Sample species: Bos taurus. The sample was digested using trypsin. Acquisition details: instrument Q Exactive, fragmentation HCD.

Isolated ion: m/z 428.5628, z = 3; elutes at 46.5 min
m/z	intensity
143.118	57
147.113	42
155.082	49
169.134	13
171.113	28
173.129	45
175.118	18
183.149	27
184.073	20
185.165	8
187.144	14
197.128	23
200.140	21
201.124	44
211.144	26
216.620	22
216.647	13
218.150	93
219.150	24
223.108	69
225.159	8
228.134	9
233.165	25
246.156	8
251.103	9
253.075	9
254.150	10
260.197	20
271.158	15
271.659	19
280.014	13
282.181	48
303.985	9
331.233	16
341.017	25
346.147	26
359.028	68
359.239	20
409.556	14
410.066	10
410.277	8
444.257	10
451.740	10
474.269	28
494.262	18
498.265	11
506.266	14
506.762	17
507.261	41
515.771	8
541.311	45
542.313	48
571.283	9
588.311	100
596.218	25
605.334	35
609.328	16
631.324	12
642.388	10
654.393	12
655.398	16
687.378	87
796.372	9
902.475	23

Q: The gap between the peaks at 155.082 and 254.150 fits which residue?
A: The gap is 99.068, which matches valine (V), residue mass 99.068.

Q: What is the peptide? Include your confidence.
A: GPVQGTIHFEAK - secure

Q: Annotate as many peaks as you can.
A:
147.11  y1
218.15  y2
494.26  y4
631.32  y5
902.48  y8
451.74  y8^2
515.77  y9^2
409.56  y11^3
155.08  b2
254.15  b3
200.14  y2-18
201.12  y2-17
506.76  y9-18^2
507.26  y9-17^2